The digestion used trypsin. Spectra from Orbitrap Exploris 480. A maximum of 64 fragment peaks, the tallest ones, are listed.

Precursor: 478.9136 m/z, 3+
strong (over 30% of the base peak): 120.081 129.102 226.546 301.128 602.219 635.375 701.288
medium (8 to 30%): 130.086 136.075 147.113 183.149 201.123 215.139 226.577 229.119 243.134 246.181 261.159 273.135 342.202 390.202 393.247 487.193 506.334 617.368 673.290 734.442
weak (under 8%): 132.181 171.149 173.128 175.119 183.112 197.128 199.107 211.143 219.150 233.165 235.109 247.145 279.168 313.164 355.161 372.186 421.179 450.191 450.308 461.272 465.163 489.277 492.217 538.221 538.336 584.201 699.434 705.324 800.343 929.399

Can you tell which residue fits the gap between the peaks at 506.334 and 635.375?
Peak-to-peak difference 129.041; matches glutamate (E), residue mass 129.043.

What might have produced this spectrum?
HYADDVVELFVK
Probability correct: 99%

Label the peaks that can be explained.
120.081 imm. F, 129.102 y_1-H2O, 130.086 y_1-NH3, 136.075 imm. Y, 147.113 y_1, 197.128 y_3²⁺, 201.123 int VE-CO, 215.139 int EL-CO, 219.150 int FV-CO, 229.119 int VE, 233.165 int LF-CO, 235.109 int YA, 243.134 int EL, 246.181 y_2, 247.145 int FV, 261.159 int LF, 273.135 a_2, 301.128 b_2, 342.202 int VEL, 390.202 int ELF, 393.247 y_3, 465.163 int YADD, 487.193 b_4, 506.334 y_4, 602.219 b_5, 617.368 y_5-H2O, 635.375 y_5, 673.290 a_6, 701.288 b_6, 734.442 y_6, 929.399 b_8

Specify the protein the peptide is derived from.
Pyruvate/oxaloacetate carboxyltransferase (Ferpe_2028, H9UEY2), residues 93 to 104.

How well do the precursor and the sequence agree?
By calculation the m/z is 478.9136, which means an error of -0.1 ppm.